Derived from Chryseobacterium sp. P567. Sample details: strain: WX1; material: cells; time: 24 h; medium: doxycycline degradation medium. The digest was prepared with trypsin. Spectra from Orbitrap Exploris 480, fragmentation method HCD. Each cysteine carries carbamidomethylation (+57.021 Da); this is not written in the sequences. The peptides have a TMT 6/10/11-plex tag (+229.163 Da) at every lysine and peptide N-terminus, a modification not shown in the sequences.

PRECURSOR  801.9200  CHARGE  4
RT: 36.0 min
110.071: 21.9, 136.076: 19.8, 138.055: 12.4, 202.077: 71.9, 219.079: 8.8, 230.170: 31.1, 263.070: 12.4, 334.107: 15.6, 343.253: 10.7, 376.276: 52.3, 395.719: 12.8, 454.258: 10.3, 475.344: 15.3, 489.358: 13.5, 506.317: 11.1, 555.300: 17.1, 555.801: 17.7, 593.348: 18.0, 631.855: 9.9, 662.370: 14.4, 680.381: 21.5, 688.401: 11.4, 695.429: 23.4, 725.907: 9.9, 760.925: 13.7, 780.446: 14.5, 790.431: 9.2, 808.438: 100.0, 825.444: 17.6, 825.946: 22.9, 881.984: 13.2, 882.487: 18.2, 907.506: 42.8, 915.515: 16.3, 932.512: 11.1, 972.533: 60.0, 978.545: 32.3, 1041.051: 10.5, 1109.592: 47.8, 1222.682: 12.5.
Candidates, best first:
  LYSSQVAM(+15.99)DTTIEAVQIHGGYGYVK	confident
Formula: C138[13C]8H228N32[15N]2O44S
Explained intensity: 82%
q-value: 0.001
Precursor neutral mass: 3203.651 Da
Ions assigned:
* 808.438 = b(5)
* 972.533 = y(7)
* 376.276 = y(1)
* 1109.592 = y(8)
* 907.506 = b(6)
* 978.545 = b(7)
* 230.170 = intact tag
* 695.429 = y(4)
* 825.946 = y(13)^2+ isotope
* 110.071 = Imm-H
* 680.381 = b(4)
* 136.076 = Imm-Y
* 882.487 = y(14)^2+ isotope
* 593.348 = b(3)
* 555.801 = y(8)^2+ isotope
* 825.444 = y(13)^2+
* 555.300 = y(8)^2+
* 915.515 = y(6)
* 334.107 = internal-AM(+15.99)D
* 475.344 = y(2)
* 780.446 = a(5)
* 662.370 = b(4)-18
* 760.925 = y(12)^2+
* 881.984 = y(14)^2+
* 1222.682 = y(9)
* 263.070 = internal-M(+15.99)D
* 932.512 = y(15)^2+
* 506.317 = b(2)
* 343.253 = b(1)
* 790.431 = b(5)-18
* 219.079 = internal-AM(+15.99)